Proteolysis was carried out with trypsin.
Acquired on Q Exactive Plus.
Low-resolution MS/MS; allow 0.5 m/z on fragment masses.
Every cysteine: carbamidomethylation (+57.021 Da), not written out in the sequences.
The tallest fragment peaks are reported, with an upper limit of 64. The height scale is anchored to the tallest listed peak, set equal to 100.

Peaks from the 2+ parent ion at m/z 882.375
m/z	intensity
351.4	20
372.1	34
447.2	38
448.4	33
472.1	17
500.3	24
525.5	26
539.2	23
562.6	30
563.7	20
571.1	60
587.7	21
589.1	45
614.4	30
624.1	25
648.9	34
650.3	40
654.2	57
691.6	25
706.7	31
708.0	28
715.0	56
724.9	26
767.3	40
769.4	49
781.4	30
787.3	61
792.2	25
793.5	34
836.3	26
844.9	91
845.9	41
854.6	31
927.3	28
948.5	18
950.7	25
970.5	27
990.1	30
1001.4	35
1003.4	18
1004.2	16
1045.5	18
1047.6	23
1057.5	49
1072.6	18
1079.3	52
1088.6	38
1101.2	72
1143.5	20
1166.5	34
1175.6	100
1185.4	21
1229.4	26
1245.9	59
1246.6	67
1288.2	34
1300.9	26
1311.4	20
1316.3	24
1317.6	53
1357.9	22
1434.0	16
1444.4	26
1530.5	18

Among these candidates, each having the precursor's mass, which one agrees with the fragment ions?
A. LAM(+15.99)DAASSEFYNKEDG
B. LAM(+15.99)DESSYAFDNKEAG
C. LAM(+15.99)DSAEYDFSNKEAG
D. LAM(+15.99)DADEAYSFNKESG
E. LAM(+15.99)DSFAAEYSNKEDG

A

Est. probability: 0.99
What each peak is:
- b4, 447.2
- b5-H2O, 500.3
- y11 2+, 624.1
- y13-H2O 2+, 708.0
- b15 2+, 844.9
- y8, 1001.4
- y9, 1088.6
- y10, 1175.6
- y11, 1246.6
- y12, 1317.6